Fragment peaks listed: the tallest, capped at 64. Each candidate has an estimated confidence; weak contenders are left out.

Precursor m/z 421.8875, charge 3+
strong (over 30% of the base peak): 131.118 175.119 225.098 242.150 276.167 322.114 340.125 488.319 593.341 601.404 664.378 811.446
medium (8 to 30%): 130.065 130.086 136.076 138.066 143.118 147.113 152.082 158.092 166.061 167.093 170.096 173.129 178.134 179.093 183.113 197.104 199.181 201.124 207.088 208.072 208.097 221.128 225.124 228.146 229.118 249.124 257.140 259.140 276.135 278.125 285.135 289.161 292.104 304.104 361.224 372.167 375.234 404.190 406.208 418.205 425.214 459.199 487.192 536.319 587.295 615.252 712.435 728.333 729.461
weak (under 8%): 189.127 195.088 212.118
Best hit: LDSHFAGLFTR, 0.99
Formula: C58H86N16O16; Theoretical neutral mass: 1262.6408 Da; Precursor mass error: -0.1 ppm; Matched intensity: 47%; Bonds covered: 8 of 10; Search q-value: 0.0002; From protein: E3 ubiquitin-protein ligase TRIM47 (TRIM47, F6YJP4); Protein positions: 592-602; Stretches of unproven order: L1-D2, S3-H4
Peaks accounted for:
m/z 175.12: y1+
m/z 276.17: y2+
m/z 212.12: y3++
m/z 536.32: y4+
m/z 593.34: y5+
m/z 664.38: y6+
m/z 811.45: y7+
m/z 229.12: b2+
m/z 728.33: b7+
m/z 158.09: y1-NH3+
m/z 259.14: y2-NH3+
m/z 406.21: y3-NH3+
m/z 201.12: a2+
m/z 242.15: AGL internal
m/z 276.14: FAG internal
m/z 322.11: DSH-H2O internal
m/z 340.13: DSH internal
m/z 372.17: SHF internal
m/z 487.19: DSHF internal

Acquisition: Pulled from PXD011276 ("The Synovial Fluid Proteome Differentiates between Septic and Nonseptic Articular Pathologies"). Organism of origin: Equus caballus. Sample conditions: material: synovial fluid; health: healthy; collection: post mortem, abattoir; extract: ProteoMiner low-abundance protein enrichment, on-bead tryptic digest. Cleaved with trypsin. Acquisition was done on Q Exactive.